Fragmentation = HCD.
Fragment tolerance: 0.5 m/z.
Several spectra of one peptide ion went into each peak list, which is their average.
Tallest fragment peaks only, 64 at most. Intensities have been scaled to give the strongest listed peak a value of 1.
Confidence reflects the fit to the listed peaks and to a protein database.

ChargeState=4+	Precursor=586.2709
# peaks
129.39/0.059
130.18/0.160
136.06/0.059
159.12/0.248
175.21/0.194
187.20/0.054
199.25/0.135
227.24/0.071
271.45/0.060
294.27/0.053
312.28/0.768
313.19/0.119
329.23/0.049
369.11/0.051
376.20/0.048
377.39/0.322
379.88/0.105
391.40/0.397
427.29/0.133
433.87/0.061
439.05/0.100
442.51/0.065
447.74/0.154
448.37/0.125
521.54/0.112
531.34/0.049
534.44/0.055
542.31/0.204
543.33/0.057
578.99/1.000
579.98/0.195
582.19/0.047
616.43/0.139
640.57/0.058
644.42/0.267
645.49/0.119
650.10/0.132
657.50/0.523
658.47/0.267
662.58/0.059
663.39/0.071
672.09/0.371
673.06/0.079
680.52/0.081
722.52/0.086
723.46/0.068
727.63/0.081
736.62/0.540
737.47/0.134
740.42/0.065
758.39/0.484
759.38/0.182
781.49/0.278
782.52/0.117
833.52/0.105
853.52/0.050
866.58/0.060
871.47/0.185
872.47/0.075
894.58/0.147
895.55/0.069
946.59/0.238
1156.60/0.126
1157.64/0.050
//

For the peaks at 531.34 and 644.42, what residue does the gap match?
The interval measures 113.08 and matches leucine or isoleucine (L/I), residue mass 113.08.

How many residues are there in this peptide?
A total of 18 residues.

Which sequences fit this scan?
MRENLHIFDWELTDDDHR 99%

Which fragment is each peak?
578.99 -> b9++; 312.28 -> y2+; 736.62 -> b11++; 657.50 -> y5+; 758.39 -> y6+; 391.40 -> b6++; 672.09 -> b10++; 781.49 -> b6+; 644.42 -> b5+; 658.47 -> y5+ 13C; 159.12 -> imm(W); 542.31 -> y4+; 175.21 -> y1+; 871.47 -> y7+; 759.38 -> y6+ 13C; 447.74 -> b7++; 894.58 -> b7+; 616.43 -> a5+; 427.29 -> y3+; 1156.60 -> b9+; 645.49 -> b5+ 13C; 782.52 -> b6+ 13C; 521.54 -> b8++ or y12+++; 379.88 -> y6++; 727.63 -> b11-H2O++; 872.47 -> y7+ 13C; 895.55 -> b7+ 13C; 740.42 -> y6-H2O+; 866.58 -> a7+; 543.33 -> y4+ 13C; 294.27 -> y2-H2O+; 853.52 -> y7-H2O+; 1157.64 -> b9+ 13C; 531.34 -> b4+; 329.23 -> y5++

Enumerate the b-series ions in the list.
b4, b5, b6, b7, b9, b10 and b11.

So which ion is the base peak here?
The signal at m/z 578.99 corresponds to b9++, namely the first 9 residues (MRENLHIFD), charge 2+.